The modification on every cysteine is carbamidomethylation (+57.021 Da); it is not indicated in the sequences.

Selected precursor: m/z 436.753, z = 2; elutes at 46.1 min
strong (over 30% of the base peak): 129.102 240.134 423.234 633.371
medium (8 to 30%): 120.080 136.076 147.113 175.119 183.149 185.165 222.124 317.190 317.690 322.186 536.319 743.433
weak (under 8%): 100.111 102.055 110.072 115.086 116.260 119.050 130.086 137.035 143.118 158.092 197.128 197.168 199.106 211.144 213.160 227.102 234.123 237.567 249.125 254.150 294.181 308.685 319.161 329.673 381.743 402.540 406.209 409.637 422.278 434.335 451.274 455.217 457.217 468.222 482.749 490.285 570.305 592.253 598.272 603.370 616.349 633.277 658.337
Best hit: (pyro)-QKPITFR
Estimated probability: 99%
Could also be: nothing close
Calculated monoisotopic mass: 871.4916 Da
Explained intensity: 52%
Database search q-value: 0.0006
Order taken from the database: Q1-K2
Assigned peaks:
120.080 → immonium F
158.092 → y1-NH3
175.119 → y1
183.149 → int. PI-CO
211.144 → int. PI
222.124 → b2-H2O
240.134 → b2
249.125 → int. TF
317.190 → y5²⁺
322.186 → y2
406.209 → y3-NH3
423.234 → y3
536.319 → y4
616.349 → y5-NH3
633.371 → y5

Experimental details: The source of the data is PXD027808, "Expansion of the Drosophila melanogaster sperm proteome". Taxon: Drosophila melanogaster. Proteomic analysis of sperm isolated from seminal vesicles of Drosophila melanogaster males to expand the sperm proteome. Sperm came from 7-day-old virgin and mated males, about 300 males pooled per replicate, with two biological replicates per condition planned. Conditions of this sample: strain: w1118; material: sperm from seminal vesicles; time: 7 days old; medium: cornmeal medium. Enzymatic digestion was performed using trypsin. Instrument of acquisition: Q Exactive.